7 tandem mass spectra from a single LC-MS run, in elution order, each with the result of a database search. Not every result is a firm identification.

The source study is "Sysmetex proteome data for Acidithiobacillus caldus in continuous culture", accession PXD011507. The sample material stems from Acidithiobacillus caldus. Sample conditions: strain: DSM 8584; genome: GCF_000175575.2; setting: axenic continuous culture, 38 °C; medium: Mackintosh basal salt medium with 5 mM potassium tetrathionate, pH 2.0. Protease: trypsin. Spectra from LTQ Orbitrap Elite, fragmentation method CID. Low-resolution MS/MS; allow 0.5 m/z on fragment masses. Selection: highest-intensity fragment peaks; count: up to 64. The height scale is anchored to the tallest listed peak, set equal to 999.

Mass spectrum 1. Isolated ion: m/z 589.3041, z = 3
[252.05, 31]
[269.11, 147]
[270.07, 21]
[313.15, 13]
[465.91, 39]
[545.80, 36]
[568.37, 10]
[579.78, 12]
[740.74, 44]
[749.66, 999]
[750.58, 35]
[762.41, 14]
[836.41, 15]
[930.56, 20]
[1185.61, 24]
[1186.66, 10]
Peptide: MHPSKPSAPAGISAESAK
Reliability: 0.60
Observed mass: 1764.890 Da
What each peak is:
mz,ion
252.05,b2-NH3
269.11,b2
465.91,y10++
545.80,y17+++
749.66,y16++
762.41,y8
836.41,b8
930.56,y10
1185.61,y13
1186.66,y13 iso1

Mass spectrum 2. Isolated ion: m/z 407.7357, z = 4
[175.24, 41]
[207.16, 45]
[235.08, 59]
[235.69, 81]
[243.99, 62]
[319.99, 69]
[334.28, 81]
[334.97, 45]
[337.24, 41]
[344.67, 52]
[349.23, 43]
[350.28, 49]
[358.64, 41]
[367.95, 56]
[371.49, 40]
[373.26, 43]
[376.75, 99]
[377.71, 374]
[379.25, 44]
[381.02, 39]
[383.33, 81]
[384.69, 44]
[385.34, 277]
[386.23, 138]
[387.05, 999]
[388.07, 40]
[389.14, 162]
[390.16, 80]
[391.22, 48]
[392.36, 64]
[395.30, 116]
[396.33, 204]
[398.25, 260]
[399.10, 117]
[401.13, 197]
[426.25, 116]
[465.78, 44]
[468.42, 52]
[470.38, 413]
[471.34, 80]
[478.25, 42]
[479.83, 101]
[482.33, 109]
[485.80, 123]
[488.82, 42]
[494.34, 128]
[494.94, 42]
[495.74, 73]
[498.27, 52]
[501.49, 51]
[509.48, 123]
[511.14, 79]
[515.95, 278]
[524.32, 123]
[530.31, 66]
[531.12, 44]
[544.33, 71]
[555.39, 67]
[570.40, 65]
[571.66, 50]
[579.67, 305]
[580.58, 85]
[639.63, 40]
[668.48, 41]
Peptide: TRHEPRPGVQPVVR
Reliability: 0.99
Backbone bonds with an ion: 8 of 13
Observed mass: 1626.914 Da
What each peak is:
mz,ion
175.24,y1
235.69,y4++
373.26,y3
377.71,y7++
387.05,b10+++
395.30,b3
426.25,y8++
470.38,y4
471.34,y4 iso1
515.95,b9++
524.32,b4
579.67,b10++

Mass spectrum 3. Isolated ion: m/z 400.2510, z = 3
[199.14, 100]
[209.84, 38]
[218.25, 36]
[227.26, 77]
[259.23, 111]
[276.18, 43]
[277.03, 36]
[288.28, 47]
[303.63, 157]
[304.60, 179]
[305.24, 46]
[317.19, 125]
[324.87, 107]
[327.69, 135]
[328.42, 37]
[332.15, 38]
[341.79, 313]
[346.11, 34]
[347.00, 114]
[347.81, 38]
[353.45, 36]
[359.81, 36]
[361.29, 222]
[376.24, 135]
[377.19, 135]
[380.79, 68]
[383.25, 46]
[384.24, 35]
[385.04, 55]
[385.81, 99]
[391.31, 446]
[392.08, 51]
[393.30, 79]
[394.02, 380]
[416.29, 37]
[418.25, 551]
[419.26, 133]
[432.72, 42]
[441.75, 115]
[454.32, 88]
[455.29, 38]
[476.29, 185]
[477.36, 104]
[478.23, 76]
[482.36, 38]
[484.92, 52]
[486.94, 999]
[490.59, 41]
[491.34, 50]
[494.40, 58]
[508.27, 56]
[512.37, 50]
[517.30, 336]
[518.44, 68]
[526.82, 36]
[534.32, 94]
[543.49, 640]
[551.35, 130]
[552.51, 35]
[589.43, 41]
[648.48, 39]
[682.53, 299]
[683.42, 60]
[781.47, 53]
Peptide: LLRPAMVTVAK
Reliability: 0.99
Backbone bonds with an ion: 9 of 10
Protein's organism: Acidithiobacillus caldus
Observed mass: 1197.731 Da
What each peak is:
mz,ion
199.14,a2
218.25,y2
227.26,b2
259.23,y5++
276.18,b5++
317.19,y3
324.87,y6++
341.79,b6++
383.25,b3
391.31,b7++
418.25,y4
419.26,y4 iso1
441.75,b8++
486.94,y9++
491.34,b9++
517.30,y5
518.44,y5 iso1
526.82,b10++
534.32,y10-H2O++ or b5-NH3
543.49,y10++
551.35,b5
552.51,b5 iso1
648.48,y6
682.53,b6
683.42,b6 iso1
781.47,b7

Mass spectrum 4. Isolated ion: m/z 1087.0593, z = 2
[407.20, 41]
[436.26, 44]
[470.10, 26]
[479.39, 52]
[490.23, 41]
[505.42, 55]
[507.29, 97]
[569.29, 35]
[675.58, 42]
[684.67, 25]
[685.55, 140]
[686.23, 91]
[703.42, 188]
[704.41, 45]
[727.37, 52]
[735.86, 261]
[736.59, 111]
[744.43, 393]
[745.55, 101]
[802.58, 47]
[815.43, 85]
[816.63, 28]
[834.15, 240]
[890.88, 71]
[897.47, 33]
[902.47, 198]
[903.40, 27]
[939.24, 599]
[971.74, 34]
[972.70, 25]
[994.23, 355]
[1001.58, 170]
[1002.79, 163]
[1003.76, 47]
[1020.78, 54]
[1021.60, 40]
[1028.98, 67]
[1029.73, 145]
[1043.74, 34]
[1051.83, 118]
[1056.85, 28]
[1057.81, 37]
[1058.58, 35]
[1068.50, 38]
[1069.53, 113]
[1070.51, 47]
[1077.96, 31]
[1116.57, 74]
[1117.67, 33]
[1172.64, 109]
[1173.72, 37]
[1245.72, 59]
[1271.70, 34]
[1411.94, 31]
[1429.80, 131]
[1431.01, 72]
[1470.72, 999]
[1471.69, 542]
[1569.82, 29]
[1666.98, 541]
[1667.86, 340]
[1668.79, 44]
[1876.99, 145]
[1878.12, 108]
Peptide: APQPLPVPQEDVSAPAAGSWR
Reliability: 0.99
Backbone bonds with an ion: 11 of 20
Protein's organism: Acidithiobacillus caldus
Observed mass: 2172.104 Da
What each peak is:
mz,ion
479.39,a5
490.23,b5-NH3
505.42,y4
507.29,b5
675.58,a7
685.55,b7-H2O
703.42,b7
704.41,b7 iso1
727.37,y7-NH3
735.86,y14++
744.43,y7
745.55,y7 iso1
815.43,y8
834.15,y16++
902.47,y9
903.40,y9 iso1
939.24,y18++
994.23,y19-H2O++
1001.58,y10
1051.83,y20++
1116.57,y11
1117.67,y11 iso1
1172.64,b11
1173.72,b11 iso1
1245.72,y12
1271.70,b12
1429.80,b14
1470.72,y14
1471.69,y14 iso1
1666.98,y16
1667.86,y16 iso1
1876.99,y18
1878.12,y18 iso1

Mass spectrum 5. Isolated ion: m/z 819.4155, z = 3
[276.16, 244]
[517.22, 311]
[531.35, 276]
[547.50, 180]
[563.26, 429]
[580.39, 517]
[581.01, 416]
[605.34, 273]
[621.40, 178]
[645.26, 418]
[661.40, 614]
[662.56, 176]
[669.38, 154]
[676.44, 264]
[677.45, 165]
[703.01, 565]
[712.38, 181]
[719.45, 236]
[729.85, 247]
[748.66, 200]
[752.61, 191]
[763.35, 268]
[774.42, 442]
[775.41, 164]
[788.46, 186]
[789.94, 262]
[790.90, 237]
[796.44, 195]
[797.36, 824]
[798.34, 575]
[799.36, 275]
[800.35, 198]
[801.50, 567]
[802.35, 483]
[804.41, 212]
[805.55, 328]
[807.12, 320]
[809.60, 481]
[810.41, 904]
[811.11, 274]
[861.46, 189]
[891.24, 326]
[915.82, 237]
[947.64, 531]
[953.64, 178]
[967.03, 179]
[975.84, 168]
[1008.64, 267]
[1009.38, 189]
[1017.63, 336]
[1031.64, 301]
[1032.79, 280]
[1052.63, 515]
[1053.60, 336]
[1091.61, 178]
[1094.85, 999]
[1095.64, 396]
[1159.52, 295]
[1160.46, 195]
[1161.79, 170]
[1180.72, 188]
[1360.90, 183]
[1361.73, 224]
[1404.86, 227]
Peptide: VLIREDLNVPMDEAGQIGDDTR
Reliability: 0.90
Backbone bonds with an ion: 11 of 21
Protein's organism: Acidithiobacillus caldus
Observed mass: 2455.225 Da
What each peak is:
mz,ion
276.16,y2
531.35,y10++
563.26,y5
676.44,y6
703.01,y13++
752.61,y14++
763.35,b13++
804.41,y7
809.60,y15++
861.46,y8
891.24,b16++
947.64,b17++
953.64,b8
967.03,b18-H2O++
975.84,b18++
1052.63,b9
1053.60,b9 iso1
1159.52,y11-NH3
1160.46,y11-NH3 iso1

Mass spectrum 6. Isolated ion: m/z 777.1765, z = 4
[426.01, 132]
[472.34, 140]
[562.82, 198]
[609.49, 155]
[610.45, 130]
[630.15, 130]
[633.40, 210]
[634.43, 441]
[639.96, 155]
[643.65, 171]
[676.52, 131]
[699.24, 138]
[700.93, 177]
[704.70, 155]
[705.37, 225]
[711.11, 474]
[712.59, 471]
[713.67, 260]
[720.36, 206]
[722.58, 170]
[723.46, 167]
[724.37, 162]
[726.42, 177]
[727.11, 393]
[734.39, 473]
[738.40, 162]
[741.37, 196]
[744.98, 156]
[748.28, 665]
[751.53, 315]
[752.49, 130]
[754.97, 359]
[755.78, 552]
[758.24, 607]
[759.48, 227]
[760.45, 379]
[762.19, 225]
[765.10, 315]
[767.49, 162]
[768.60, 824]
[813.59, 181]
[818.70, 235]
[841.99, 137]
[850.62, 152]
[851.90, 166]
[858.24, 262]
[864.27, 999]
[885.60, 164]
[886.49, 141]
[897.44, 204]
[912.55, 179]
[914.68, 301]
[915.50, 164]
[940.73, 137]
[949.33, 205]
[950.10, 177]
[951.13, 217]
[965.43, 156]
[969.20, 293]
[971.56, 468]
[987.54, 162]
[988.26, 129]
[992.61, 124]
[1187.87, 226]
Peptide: MASQVHGIDIILGGHTHEIMGPKPVLINK
Reliability: 0.90
Backbone bonds with an ion: 3 of 28
Observed mass: 3104.677 Da
What each peak is:
mz,ion
639.96,b12++
711.11,b7
914.68,y17++
949.33,b18++ or b27+++
965.43,y9

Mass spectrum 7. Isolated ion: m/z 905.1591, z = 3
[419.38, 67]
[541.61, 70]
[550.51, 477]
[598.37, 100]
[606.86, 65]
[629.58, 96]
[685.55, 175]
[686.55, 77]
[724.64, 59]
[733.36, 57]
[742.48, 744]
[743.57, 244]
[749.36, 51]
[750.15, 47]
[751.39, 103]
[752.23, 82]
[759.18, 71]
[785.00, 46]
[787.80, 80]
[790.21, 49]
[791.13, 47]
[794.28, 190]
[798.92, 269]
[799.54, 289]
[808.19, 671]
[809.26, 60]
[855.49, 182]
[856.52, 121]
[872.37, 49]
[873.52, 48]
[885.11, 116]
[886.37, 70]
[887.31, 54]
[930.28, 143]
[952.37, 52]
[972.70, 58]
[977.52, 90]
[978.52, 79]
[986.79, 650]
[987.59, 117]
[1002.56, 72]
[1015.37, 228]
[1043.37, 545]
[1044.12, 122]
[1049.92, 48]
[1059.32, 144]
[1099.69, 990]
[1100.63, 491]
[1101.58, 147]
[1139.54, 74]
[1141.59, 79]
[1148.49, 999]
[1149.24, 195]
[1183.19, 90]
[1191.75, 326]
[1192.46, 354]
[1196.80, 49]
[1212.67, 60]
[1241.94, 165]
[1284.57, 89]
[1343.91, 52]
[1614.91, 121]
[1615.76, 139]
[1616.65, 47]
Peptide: MTVSPIPSYHTGVMLPFLGSPGLIAK
Reliability: 0.99
Backbone bonds with an ion: 13 of 25
Protein's organism: Acidithiobacillus caldus
Observed mass: 2712.455 Da
What each peak is:
mz,ion
550.51,y11++
598.37,y6
606.86,y12++
629.58,b6
685.55,y7
686.55,y7 iso1
742.48,y8
743.57,y8 iso1
751.39,b14++
798.92,b15-H2O++
808.19,b15++
855.49,y9
930.28,b17++
977.52,b18-H2O++
986.79,b18++
1002.56,y10
1015.37,b19++
1043.37,y20++
1099.69,y11
1100.63,y11 iso1
1148.49,y22++
1191.75,y23++
1192.46,b23++
1212.67,y12
1284.57,b25++
1343.91,y13
1614.91,b15
1615.76,b15 iso1